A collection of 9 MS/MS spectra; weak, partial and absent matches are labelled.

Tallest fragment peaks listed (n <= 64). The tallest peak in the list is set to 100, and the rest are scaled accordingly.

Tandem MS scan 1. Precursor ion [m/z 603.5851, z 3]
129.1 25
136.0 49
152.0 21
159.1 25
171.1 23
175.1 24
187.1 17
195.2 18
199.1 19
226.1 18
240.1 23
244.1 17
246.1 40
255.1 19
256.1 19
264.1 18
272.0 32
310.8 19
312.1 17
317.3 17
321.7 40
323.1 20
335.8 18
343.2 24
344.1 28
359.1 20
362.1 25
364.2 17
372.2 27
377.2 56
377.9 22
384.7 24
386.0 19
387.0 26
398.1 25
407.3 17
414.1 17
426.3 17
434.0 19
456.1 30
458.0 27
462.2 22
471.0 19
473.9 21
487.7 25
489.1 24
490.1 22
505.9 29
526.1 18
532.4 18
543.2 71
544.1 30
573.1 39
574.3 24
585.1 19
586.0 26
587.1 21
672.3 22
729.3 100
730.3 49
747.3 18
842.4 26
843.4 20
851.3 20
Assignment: T(+79.97)RS(+79.97)PS(+79.97)PTLGESLAPR
Match probability: 0.70
Lower-ranked matches: TRS(+79.97)PS(+79.97)PT(+79.97)LGESLAPR - 0.15; T(+79.97)RS(+79.97)PSPT(+79.97)LGESLAPR - 0.10
The fragments leave the site open.
Explained peaks (first sequence):
129.1 25 unknown
136.0 49 unknown
152.0 21 unknown
159.1 25 unknown
171.1 23 unknown
175.1 24 y1
187.1 17 unknown
195.2 18 unknown
199.1 19 unknown
226.1 18 unknown
240.1 23 b2-H3PO4
244.1 17 unknown
246.1 40 unknown
255.1 19 unknown
256.1 19 unknown
264.1 18 unknown
272.0 32 y2
310.8 19 unknown
312.1 17 unknown
317.3 17 unknown
321.7 40 unknown
323.1 20 unknown
335.8 18 unknown
343.2 24 y3
344.1 28 unknown
359.1 20 unknown
362.1 25 unknown
364.2 17 unknown
372.2 27 unknown
377.2 56 unknown
377.9 22 unknown
384.7 24 b6-H3PO4^2
386.0 19 unknown
387.0 26 unknown
398.1 25 unknown
407.3 17 unknown
414.1 17 unknown
426.3 17 unknown
434.0 19 unknown
456.1 30 y4
458.0 27 unknown
462.2 22 unknown
471.0 19 unknown
473.9 21 unknown
487.7 25 unknown
489.1 24 unknown
490.1 22 unknown
505.9 29 unknown
526.1 18 unknown
532.4 18 unknown
543.2 71 y5
544.1 30 y5 13C
573.1 39 unknown
574.3 24 unknown
585.1 19 unknown
586.0 26 unknown
587.1 21 unknown
672.3 22 y6
729.3 100 y7
730.3 49 y7 13C
747.3 18 unknown
842.4 26 y8
843.4 20 unknown
851.3 20 unknown

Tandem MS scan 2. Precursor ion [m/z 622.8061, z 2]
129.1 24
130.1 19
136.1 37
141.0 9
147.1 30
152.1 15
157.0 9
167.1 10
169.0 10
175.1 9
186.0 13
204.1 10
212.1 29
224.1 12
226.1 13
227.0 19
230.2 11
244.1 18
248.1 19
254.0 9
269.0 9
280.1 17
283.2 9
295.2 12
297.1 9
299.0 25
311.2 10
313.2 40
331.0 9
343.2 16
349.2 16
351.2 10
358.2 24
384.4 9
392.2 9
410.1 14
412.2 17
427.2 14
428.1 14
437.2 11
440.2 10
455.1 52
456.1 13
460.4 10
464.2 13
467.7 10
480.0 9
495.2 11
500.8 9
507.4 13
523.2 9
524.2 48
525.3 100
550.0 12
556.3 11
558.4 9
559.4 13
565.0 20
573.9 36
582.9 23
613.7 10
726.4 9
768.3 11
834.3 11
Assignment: RSS(+79.97)PIFQTTK
Match probability: 0.85
Lower-ranked matches: RS(+79.97)SPIFQTTK - 0.10
The fragments leave the site open.
Explained peaks (first sequence):
129.1 24 a1 or y1-H2O
130.1 19 unknown
136.1 37 unknown
141.0 9 unknown
147.1 30 y1
152.1 15 unknown
157.0 9 unknown
167.1 10 unknown
169.0 10 unknown
175.1 9 unknown
186.0 13 unknown
204.1 10 unknown
212.1 29 unknown
224.1 12 unknown
226.1 13 b2-H2O
227.0 19 b2-NH3
230.2 11 y2-H2O
244.1 18 b2
248.1 19 y2
254.0 9 unknown
269.0 9 unknown
280.1 17 unknown
283.2 9 unknown
295.2 12 unknown
297.1 9 unknown
299.0 25 unknown
311.2 10 unknown
313.2 40 b3-H3PO4
331.0 9 unknown
343.2 16 unknown
349.2 16 y3
351.2 10 unknown
358.2 24 unknown
384.4 9 unknown
392.2 9 unknown
410.1 14 b4-H3PO4
412.2 17 unknown
427.2 14 unknown
428.1 14 unknown
437.2 11 unknown
440.2 10 unknown
455.1 52 unknown
456.1 13 unknown
460.4 10 unknown
464.2 13 unknown
467.7 10 unknown
480.0 9 unknown
495.2 11 unknown
500.8 9 unknown
507.4 13 unknown
523.2 9 b5-H3PO4
524.2 48 unknown
525.3 100 unknown
550.0 12 unknown
556.3 11 unknown
558.4 9 unknown
559.4 13 unknown
565.0 20 unknown
573.9 36 precursor-H3PO4^2
582.9 23 unknown
613.7 10 precursor-H2O^2
726.4 9 unknown
768.3 11 b6
834.3 11 y7

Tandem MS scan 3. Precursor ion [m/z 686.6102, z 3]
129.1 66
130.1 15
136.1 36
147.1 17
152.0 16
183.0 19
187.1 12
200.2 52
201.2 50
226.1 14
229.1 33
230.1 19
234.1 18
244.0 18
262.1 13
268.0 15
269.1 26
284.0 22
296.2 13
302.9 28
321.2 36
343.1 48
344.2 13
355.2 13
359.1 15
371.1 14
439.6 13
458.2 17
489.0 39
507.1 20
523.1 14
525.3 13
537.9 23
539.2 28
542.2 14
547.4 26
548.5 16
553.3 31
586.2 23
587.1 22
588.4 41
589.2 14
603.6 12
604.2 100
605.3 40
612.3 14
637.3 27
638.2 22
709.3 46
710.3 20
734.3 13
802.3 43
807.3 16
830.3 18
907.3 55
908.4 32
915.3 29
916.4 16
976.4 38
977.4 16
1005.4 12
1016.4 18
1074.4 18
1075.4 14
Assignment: VENDENNETLS(+79.97)EPGESSK
Match probability: 0.95
Lower-ranked matches: n/a
Explained peaks:
129.1 66 y1-H2O
130.1 15 unknown
136.1 36 unknown
147.1 17 y1
152.0 16 unknown
183.0 19 unknown
187.1 12 unknown
200.2 52 unknown
201.2 50 unknown
226.1 14 unknown
229.1 33 b2
230.1 19 unknown
234.1 18 y2
244.0 18 unknown
262.1 13 unknown
268.0 15 unknown
269.1 26 unknown
284.0 22 unknown
296.2 13 unknown
302.9 28 y6^2
321.2 36 y3
343.1 48 b3
344.2 13 unknown
355.2 13 unknown
359.1 15 unknown
371.1 14 unknown
439.6 13 unknown
458.2 17 b4
489.0 39 unknown
507.1 20 y5
523.1 14 b9^2
525.3 13 unknown
537.9 23 unknown
539.2 28 unknown
542.2 14 unknown
547.4 26 unknown
548.5 16 unknown
553.3 31 unknown
586.2 23 y6-H2O
587.1 22 unknown
588.4 41 unknown
589.2 14 unknown
603.6 12 unknown
604.2 100 y6
605.3 40 y6 13C
612.3 14 unknown
637.3 27 unknown
638.2 22 unknown
709.3 46 unknown
710.3 20 unknown
734.3 13 unknown
802.3 43 y8-H3PO4
807.3 16 unknown
830.3 18 unknown
907.3 55 b17-H3PO4^2
908.4 32 unknown
915.3 29 y16^2 or y9-H3PO4
916.4 16 unknown
976.4 38 unknown
977.4 16 unknown
1005.4 12 unknown
1016.4 18 y10-H3PO4
1074.4 18 unknown
1075.4 14 unknown

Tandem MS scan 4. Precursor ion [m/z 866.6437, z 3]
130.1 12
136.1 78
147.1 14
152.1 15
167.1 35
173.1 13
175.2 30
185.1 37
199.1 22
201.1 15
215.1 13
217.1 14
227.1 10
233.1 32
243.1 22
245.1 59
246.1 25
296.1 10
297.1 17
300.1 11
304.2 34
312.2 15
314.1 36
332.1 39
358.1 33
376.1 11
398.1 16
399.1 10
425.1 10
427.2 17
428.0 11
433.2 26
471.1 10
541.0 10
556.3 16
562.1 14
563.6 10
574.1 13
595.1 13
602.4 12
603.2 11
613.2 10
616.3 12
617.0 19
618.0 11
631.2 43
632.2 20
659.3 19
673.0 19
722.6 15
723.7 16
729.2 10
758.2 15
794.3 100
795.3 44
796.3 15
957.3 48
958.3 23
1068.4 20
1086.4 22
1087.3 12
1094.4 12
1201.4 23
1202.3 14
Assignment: EMDES(+79.97)LANLSEDEYYS(+79.97)EEER
Match probability: 0.65
Lower-ranked matches: EMDESLANLS(+79.97)EDEYYS(+79.97)EEER - 0.30
The fragments leave the site open.
Explained peaks (first sequence):
130.1 12 unknown
136.1 78 imm. Y
147.1 14 unknown
152.1 15 unknown
167.1 35 unknown
173.1 13 unknown
175.2 30 y1
185.1 37 unknown
199.1 22 unknown
201.1 15 unknown
215.1 13 unknown
217.1 14 unknown
227.1 10 unknown
233.1 32 a2
243.1 22 b2-H2O
245.1 59 unknown
246.1 25 unknown
296.1 10 unknown
297.1 17 unknown
300.1 11 unknown
304.2 34 y2
312.2 15 unknown
314.1 36 unknown
332.1 39 unknown
358.1 33 b3-H2O
376.1 11 b3
398.1 16 unknown
399.1 10 unknown
425.1 10 unknown
427.2 17 unknown
428.0 11 unknown
433.2 26 y3
471.1 10 unknown
541.0 10 unknown
556.3 16 unknown
562.1 14 y4
563.6 10 unknown
574.1 13 b5-H3PO4
595.1 13 unknown
602.4 12 unknown
603.2 11 unknown
613.2 10 unknown
616.3 12 unknown
617.0 19 unknown
618.0 11 unknown
631.2 43 y5-H3PO4
632.2 20 y5-H3PO4 13C
659.3 19 unknown
673.0 19 unknown
722.6 15 unknown
723.7 16 unknown
729.2 10 y5
758.2 15 b7-H3PO4 or y11^2
794.3 100 y6-H3PO4
795.3 44 y6-H3PO4 13C
796.3 15 unknown
957.3 48 unknown
958.3 23 unknown
1068.4 20 unknown
1086.4 22 y8-H3PO4
1087.3 12 y8-H3PO4 13C
1094.4 12 unknown
1201.4 23 y9-H3PO4 or b11-H3PO4
1202.3 14 unknown

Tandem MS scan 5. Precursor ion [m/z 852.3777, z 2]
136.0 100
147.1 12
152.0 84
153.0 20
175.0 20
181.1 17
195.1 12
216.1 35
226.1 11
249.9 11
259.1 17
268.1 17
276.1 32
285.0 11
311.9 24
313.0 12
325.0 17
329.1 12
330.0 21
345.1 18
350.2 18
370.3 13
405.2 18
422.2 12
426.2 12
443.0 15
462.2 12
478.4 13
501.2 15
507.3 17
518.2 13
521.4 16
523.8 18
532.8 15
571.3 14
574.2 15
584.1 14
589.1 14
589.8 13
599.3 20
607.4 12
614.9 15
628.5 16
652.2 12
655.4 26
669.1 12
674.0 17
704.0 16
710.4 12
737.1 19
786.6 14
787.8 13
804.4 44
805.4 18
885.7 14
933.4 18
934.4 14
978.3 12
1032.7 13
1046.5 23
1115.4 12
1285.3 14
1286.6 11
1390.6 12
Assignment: SQSS(+79.97)TSLESQALETR
Match probability: 0.35
Lower-ranked matches: SQSSTS(+79.97)LESQALETR - 0.35; SQSST(+79.97)SLESQALETR - 0.15; SQS(+79.97)STSLESQALETR - 0.10
The fragments leave the site open.
Explained peaks (first sequence):
136.0 100 unknown
147.1 12 unknown
152.0 84 unknown
153.0 20 unknown
175.0 20 y1
181.1 17 unknown
195.1 12 unknown
216.1 35 b2
226.1 11 unknown
249.9 11 unknown
259.1 17 y2-NH3
268.1 17 unknown
276.1 32 y2
285.0 11 b3-H2O
311.9 24 unknown
313.0 12 unknown
325.0 17 unknown
329.1 12 unknown
330.0 21 unknown
345.1 18 unknown
350.2 18 unknown
370.3 13 unknown
405.2 18 y3
422.2 12 unknown
426.2 12 unknown
443.0 15 unknown
462.2 12 unknown
478.4 13 unknown
501.2 15 y4-NH3
507.3 17 unknown
518.2 13 y4
521.4 16 unknown
523.8 18 y9^2
532.8 15 unknown
571.3 14 y5-H2O or b5
574.2 15 unknown
584.1 14 unknown
589.1 14 unknown
589.8 13 unknown
599.3 20 unknown
607.4 12 unknown
614.9 15 unknown
628.5 16 unknown
652.2 12 unknown
655.4 26 unknown
669.1 12 unknown
674.0 17 unknown
704.0 16 unknown
710.4 12 unknown
737.1 19 unknown
786.6 14 unknown
787.8 13 unknown
804.4 44 y7
805.4 18 y7 13C
885.7 14 unknown
933.4 18 y8
934.4 14 unknown
978.3 12 unknown
1032.7 13 unknown
1046.5 23 y9
1115.4 12 b10
1285.3 14 unknown
1286.6 11 unknown
1390.6 12 y13-H3PO4

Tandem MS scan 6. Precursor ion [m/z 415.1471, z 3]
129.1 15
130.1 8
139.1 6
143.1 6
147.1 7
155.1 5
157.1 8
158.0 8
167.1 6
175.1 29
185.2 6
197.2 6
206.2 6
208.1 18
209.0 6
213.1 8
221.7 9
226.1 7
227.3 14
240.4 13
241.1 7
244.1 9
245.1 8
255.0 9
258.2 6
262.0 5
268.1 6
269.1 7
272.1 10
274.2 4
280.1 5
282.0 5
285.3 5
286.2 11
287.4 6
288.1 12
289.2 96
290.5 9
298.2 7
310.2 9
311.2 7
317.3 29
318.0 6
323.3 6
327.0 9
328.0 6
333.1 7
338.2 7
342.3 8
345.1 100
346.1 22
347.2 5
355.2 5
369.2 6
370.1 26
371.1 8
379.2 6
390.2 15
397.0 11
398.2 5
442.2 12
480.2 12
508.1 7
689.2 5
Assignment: SRS(+79.97)GS(+79.97)S(+79.97)PGLR
Match probability: 0.80
Lower-ranked matches: S(+79.97)RSGS(+79.97)S(+79.97)PGLR - 0.15
The fragments leave the site open.
Explained peaks (first sequence):
129.1 15 unknown
130.1 8 unknown
139.1 6 unknown
143.1 6 unknown
147.1 7 unknown
155.1 5 unknown
157.1 8 b3-H3PO4^2 or y1-H2O
158.0 8 unknown
167.1 6 unknown
175.1 29 y1
185.2 6 unknown
197.2 6 unknown
206.2 6 unknown
208.1 18 unknown
209.0 6 unknown
213.1 8 unknown
221.7 9 y4^2
226.1 7 unknown
227.3 14 unknown
240.4 13 unknown
241.1 7 unknown
244.1 9 b2
245.1 8 unknown
255.0 9 unknown
258.2 6 unknown
262.0 5 unknown
268.1 6 unknown
269.1 7 b5-H3PO4^2
272.1 10 unknown
274.2 4 unknown
280.1 5 unknown
282.0 5 unknown
285.3 5 unknown
286.2 11 unknown
287.4 6 unknown
288.1 12 y2
289.2 96 unknown
290.5 9 unknown
298.2 7 unknown
310.2 9 unknown
311.2 7 unknown
317.3 29 unknown
318.0 6 unknown
323.3 6 unknown
327.0 9 unknown
328.0 6 unknown
333.1 7 unknown
338.2 7 unknown
342.3 8 unknown
345.1 100 y3
346.1 22 unknown
347.2 5 unknown
355.2 5 unknown
369.2 6 unknown
370.1 26 b4-H3PO4
371.1 8 b4-H3PO4 13C
379.2 6 unknown
390.2 15 unknown
397.0 11 unknown
398.2 5 unknown
442.2 12 y4
480.2 12 unknown
508.1 7 unknown
689.2 5 unknown

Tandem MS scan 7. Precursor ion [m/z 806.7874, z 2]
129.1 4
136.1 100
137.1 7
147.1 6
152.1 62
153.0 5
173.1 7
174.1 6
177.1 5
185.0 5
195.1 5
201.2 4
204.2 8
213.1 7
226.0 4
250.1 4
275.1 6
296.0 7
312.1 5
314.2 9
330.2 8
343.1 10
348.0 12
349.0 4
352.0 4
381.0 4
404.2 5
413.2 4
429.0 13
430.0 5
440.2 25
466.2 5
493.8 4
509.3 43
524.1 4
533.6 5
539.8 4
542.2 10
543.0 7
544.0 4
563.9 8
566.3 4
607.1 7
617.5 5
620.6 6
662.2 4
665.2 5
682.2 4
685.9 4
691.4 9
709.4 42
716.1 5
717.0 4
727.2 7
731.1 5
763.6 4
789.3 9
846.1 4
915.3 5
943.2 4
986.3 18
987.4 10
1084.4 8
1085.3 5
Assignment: none found

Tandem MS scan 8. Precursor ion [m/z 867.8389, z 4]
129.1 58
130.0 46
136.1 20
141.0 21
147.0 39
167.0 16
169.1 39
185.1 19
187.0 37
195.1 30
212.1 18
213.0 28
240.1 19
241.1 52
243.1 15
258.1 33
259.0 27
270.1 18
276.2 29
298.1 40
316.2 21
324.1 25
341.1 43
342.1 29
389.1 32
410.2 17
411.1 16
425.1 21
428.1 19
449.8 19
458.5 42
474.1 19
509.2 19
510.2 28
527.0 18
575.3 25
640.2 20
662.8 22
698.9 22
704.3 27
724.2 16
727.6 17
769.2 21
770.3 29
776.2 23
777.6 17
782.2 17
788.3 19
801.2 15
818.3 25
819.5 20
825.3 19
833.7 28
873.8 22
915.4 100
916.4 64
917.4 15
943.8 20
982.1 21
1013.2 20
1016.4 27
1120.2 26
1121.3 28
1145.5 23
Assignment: none found

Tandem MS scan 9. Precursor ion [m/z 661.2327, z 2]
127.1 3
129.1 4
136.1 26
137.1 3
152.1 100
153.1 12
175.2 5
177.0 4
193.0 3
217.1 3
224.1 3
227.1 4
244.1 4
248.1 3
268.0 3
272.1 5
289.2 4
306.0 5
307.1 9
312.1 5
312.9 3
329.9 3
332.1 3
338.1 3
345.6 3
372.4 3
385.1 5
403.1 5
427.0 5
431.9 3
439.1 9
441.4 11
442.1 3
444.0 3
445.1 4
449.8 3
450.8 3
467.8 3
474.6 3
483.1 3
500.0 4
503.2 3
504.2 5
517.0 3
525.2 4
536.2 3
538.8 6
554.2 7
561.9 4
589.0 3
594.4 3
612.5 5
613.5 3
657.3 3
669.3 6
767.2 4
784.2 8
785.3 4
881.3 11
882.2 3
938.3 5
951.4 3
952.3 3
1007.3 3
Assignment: TDS(+79.97)GPDDDTYR
Match probability: 0.98
Lower-ranked matches: n/a
Explained peaks:
127.1 3 unknown
129.1 4 unknown
136.1 26 imm. Y
137.1 3 unknown
152.1 100 unknown
153.1 12 unknown
175.2 5 y1
177.0 4 unknown
193.0 3 unknown
217.1 3 b2
224.1 3 unknown
227.1 4 unknown
244.1 4 unknown
248.1 3 unknown
268.0 3 unknown
272.1 5 unknown
289.2 4 unknown
306.0 5 unknown
307.1 9 unknown
312.1 5 unknown
312.9 3 unknown
329.9 3 unknown
332.1 3 unknown
338.1 3 y2
345.6 3 unknown
372.4 3 unknown
385.1 5 unknown
403.1 5 unknown
427.0 5 unknown
431.9 3 unknown
439.1 9 y3
441.4 11 y7^2
442.1 3 unknown
444.0 3 unknown
445.1 4 unknown
449.8 3 unknown
450.8 3 unknown
467.8 3 unknown
474.6 3 unknown
483.1 3 unknown
500.0 4 unknown
503.2 3 unknown
504.2 5 unknown
517.0 3 unknown
525.2 4 unknown
536.2 3 y4-H2O
538.8 6 unknown
554.2 7 y4
561.9 4 unknown
589.0 3 unknown
594.4 3 unknown
612.5 5 unknown
613.5 3 unknown
657.3 3 unknown
669.3 6 y5
767.2 4 y6-NH3
784.2 8 y6
785.3 4 unknown
881.3 11 y7
882.2 3 y7 13C
938.3 5 y8
951.4 3 unknown
952.3 3 unknown
1007.3 3 y9-H3PO4

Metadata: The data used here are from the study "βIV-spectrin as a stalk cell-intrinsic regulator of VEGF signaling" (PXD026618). In terms of species, the sample is from Mus musculus. The instrument in this experiment was Orbitrap Fusion Lumos. Fragments were measured at unit resolution, so match them within 0.5 m/z.